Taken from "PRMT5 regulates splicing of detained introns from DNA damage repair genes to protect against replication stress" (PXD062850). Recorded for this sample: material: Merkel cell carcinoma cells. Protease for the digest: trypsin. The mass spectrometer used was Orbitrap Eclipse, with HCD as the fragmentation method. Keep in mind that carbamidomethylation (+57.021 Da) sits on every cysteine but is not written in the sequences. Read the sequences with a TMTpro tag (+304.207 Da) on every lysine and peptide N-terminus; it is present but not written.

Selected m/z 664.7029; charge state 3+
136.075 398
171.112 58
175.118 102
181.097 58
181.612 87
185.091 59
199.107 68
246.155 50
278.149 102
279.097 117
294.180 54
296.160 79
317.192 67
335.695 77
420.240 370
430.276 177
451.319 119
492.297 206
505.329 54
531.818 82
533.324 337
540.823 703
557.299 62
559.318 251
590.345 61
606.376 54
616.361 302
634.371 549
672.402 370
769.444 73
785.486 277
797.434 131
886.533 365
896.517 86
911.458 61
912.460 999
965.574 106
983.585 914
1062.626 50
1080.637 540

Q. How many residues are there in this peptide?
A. The peptide has 15 residues.

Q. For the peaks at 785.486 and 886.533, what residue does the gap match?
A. gap=101.047; residue=threonine (T); residue mass=101.048

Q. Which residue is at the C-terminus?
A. Arginine, symbol R.

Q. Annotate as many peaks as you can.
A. 175.118 y1 | 246.155 y2 | 317.192 y3 | 430.276 y4 | 559.318 y5 | 672.402 y6 | 785.486 y7 | 886.533 y8 | 983.585 y9 | 492.297 y9 2+ | 1080.637 y10 | 540.823 y10 2+ | 420.240 b1 | 533.324 b2 | 634.371 b3 | 797.434 b4 | 912.460 b5 | 965.574 y9-H2O | 1062.626 y10-H2O | 531.818 y10-H2O 2+ | 616.361 b3-H2O | 505.329 a2 | 606.376 a3 | 769.444 a4 | 171.112 int. PT-CO | 181.097 int. PT-H2O | 199.107 int. PT | 278.149 int. PPT-H2O | 279.097 int. YD | 296.160 int. PPT | 136.075 imm. Y

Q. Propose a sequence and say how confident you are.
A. DLTYDPPTLLELAAR (confidence 99%)

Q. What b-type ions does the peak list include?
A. b1, b2, b3, b4 and b5.

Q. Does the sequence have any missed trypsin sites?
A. No site was missed.

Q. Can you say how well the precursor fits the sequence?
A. The calculated m/z equals 664.7039; accordingly, the error equals -1.6 ppm.